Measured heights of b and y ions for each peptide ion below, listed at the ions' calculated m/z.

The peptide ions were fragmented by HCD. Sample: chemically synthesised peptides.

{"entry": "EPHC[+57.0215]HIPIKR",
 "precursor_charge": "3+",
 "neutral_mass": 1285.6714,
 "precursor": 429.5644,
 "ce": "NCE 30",
 "peakList": [[175.1190, 27, "y(1)"], [257.1790, 41, "y(4)++"], [303.2139, 9, "y(2)"], [416.2980, 8, "y(3)"], [462.2658, 6, "y(7)++"], [513.3508, 100, "y(4)"], [530.7953, 7, "y(8)++"], [626.4348, 3, "y(5)"], [661.2511, 5, "b(5)"]]}

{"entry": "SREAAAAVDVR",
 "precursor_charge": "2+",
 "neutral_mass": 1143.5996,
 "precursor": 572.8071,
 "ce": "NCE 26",
 "peakList": [[175.1190, 3, "y(1)"], [244.1404, 1, "b(2)"], [274.1874, 100, "y(2)"], [373.1830, 1, "b(3)"], [389.2143, 1, "y(3)"], [436.2170, 1, "b(9)++"], [444.2201, 1, "b(4)"], [559.3198, 1, "y(5)"], [586.2944, 1, "b(6)"], [630.3569, 1, "y(6)"], [657.3315, 1, "b(7)"], [701.3940, 1, "y(7)"], [756.3999, 1, "b(8)"], [772.4312, 1, "y(8)"], [871.4268, 96, "b(9)"], [901.4738, 3, "y(9)"], [970.4952, 2, "b(10)"]]}

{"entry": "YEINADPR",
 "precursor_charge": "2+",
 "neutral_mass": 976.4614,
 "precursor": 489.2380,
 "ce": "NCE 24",
 "peakList": [[175.1190, 3, "y(1)"], [272.1717, 100, "y(2)"], [293.1132, 57, "b(2)"], [343.1850, 3, "y(6)++"], [387.1987, 3, "y(3)"], [406.1973, 7, "b(3)"], [458.2358, 5, "y(4)"], [520.2402, 2, "b(4)"], [572.2787, 25, "y(5)"], [591.2773, 2, "b(5)"], [685.3628, 51, "y(6)"], [706.3043, 14, "b(6)"], [814.4053, 8, "y(7)"]]}

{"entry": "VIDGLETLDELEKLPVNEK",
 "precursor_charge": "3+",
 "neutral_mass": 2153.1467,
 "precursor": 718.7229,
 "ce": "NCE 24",
 "peakList": [[147.1128, 1, "y(1)"], [213.1598, 18, "b(2)"], [276.1554, 1, "y(2)"], [328.1867, 4, "b(3)"], [385.2082, 5, "b(4)"], [390.1983, 1, "y(3)"], [498.2922, 2, "b(5)"], [586.3195, 7, "y(5)"], [599.8375, 1, "y(10)++"], [627.3348, 1, "b(6)"], [657.3510, 2, "y(11)++"], [699.4036, 1, "y(6)"], [713.8930, 2, "y(12)++"], [764.4169, 9, "y(13)++"], [827.4985, 1, "y(7)"], [828.9382, 17, "y(14)++"], [885.4802, 4, "y(15)++"], [913.9909, 18, "y(16)++"], [956.5411, 1, "y(8)"], [971.5044, 100, "y(17)++"], [1028.0464, 8, "y(18)++"], [1069.6252, 1, "y(9)"], [1198.6677, 1, "y(10)"], [1313.6947, 1, "y(11)"], [1426.7788, 1, "y(12)"]]}

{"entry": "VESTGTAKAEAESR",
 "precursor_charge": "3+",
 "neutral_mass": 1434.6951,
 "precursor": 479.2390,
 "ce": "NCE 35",
 "peakList": [[175.1190, 7, "y(1)"], [229.1183, 42, "b(2)"], [262.1510, 42, "y(2)"], [316.1503, 3, "b(3)"], [387.7032, 1, "b(8)++"], [391.1936, 6, "y(3)"], [395.7063, 12, "y(7)++"], [431.2249, 9, "y(8)++"], [462.2307, 20, "y(4)"], [481.7487, 11, "y(9)++"], [510.2594, 33, "y(10)++"], [523.2617, 1, "b(11)++"], [560.7833, 28, "y(11)++"], [591.2733, 27, "y(5)"], [604.2993, 100, "y(12)++"], [662.3104, 75, "y(6)"], [668.8206, 45, "y(13)++"], [790.4053, 34, "y(7)"], [861.4424, 25, "y(8)"], [962.4902, 6, "y(9)"], [1019.5116, 14, "y(10)"], [1120.5593, 2, "y(11)"]]}

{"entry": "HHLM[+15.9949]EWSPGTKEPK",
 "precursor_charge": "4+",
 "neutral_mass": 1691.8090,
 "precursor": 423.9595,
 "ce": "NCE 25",
 "peakList": [[138.0662, 2, "b(2)++"], [147.1128, 31, "y(1)"], [194.6082, 5, "b(3)++"], [244.1656, 100, "y(2)"], [251.1552, 4, "y(4)++"], [268.1259, 30, "b(4)++"], [275.1251, 45, "b(2)"], [301.6790, 4, "y(5)++"], [330.1898, 6, "y(6)++"], [332.6472, 17, "b(5)++"], [378.7162, 33, "y(7)++"], [386.8645, 2, "y(10)+++"], [388.2092, 33, "b(3)"], [422.2322, 31, "y(8)++"], [425.6869, 21, "b(6)++"], [435.8763, 5, "y(11)+++"], [469.2029, 32, "b(7)++"], [473.5710, 9, "y(12)+++"], [483.8908, 16, "b(12)+++"], [501.3031, 9, "y(4)"], [515.2719, 21, "y(9)++"], [519.2573, 29, "y(13)+++"], [535.2446, 12, "b(4)"], [579.7931, 25, "y(10)++"], [596.7639, 2, "b(10)++"], [602.3508, 6, "y(5)"], [653.3108, 8, "y(11)++"], [659.3723, 16, "y(6)"], [664.2872, 24, "b(5)"], [756.4250, 22, "y(7)"], [850.3665, 6, "b(6)"], [937.3985, 10, "b(7)"]]}

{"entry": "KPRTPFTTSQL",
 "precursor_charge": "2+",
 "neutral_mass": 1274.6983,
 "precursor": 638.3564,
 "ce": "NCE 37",
 "peakList": [[132.1019, 51, "y(1)"], [226.1550, 10, "b(2)"], [260.1605, 50, "y(2)"], [347.1925, 20, "y(3)"], [364.2161, 29, "b(6)++"], [382.2561, 30, "b(3)"], [414.7400, 79, "b(7)++"], [448.2402, 12, "y(4)"], [465.2638, 83, "b(8)++"], [483.3038, 40, "b(4)"], [508.7798, 64, "b(9)++"], [572.8091, 26, "b(10)++"], [580.3566, 8, "b(5)"], [727.4250, 100, "b(6)"], [828.4727, 72, "b(7)"], [929.5203, 67, "b(8)"], [1016.5524, 85, "b(9)"], [1050.5579, 19, "y(9)"], [1144.6110, 23, "b(10)"], [1147.6106, 89, "y(10)"]]}

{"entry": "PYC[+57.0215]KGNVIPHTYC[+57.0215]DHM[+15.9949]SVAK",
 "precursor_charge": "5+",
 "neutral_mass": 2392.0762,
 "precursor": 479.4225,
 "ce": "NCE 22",
 "peakList": [[147.1128, 35, "y(1)"], [218.1499, 12, "y(2)"], [261.1234, 15, "b(2)"], [344.6760, 31, "y(6)++"], [389.5307, 82, "b(10)+++"], [404.2504, 19, "y(4)"], [409.8426, 19, "y(10)+++"], [423.2133, 35, "b(11)+++"], [482.2048, 41, "y(8)++"], [487.8798, 38, "y(12)+++"], [551.2858, 41, "y(5)"], [558.5974, 16, "y(14)+++"], [563.7365, 56, "y(9)++"], [569.2535, 35, "b(14)+++"], [583.7924, 17, "b(10)++"], [614.2603, 100, "y(10)++"], [731.3161, 28, "y(12)++"]]}

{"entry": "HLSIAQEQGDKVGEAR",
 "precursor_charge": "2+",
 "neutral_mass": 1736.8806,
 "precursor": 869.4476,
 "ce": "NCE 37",
 "peakList": [[175.1190, 23, "y(1)"], [246.1561, 32, "y(2)"], [251.1503, 100, "b(2)"], [338.1823, 19, "b(3)"], [432.2201, 14, "y(4)"], [659.3835, 41, "y(6)"], [959.4905, 22, "y(9)"], [1088.5331, 23, "y(10)"], [1216.5917, 23, "y(11)"], [1287.6288, 40, "y(12)"], [1487.7449, 55, "y(14)"]]}

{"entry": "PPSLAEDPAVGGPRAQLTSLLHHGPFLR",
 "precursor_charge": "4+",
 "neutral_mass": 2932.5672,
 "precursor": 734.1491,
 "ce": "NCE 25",
 "peakList": [[175.1190, 23, "y(1)"], [195.1128, 8, "b(2)"], [363.7059, 34, "y(6)++"], [395.2289, 10, "b(4)"], [432.2354, 33, "y(7)++"], [466.2660, 8, "b(5)"], [532.3242, 12, "y(4)"], [589.3456, 59, "y(5)"], [595.3086, 9, "b(6)"], [708.3675, 19, "b(15)++"], [726.4045, 77, "y(6)"], [736.7306, 51, "b(22)+++"], [742.0869, 100, "y(21)+++"], [772.3968, 11, "b(16)++"], [782.4169, 35, "b(23)+++"], [801.4240, 33, "b(24)+++"], [807.3883, 7, "b(8)"], [823.4434, 16, "y(23)+++"], [847.1224, 17, "y(24)+++"], [863.4635, 28, "y(7)"], [878.4254, 16, "b(9)"], [879.4626, 35, "b(18)++"], [884.8171, 7, "y(25)+++"], [913.8278, 12, "y(26)+++"], [922.9787, 17, "b(19)++"], [946.1788, 16, "y(27)+++"], [979.5208, 26, "b(20)++"], [1036.0627, 29, "b(21)++"], [1104.5922, 22, "b(22)++"]]}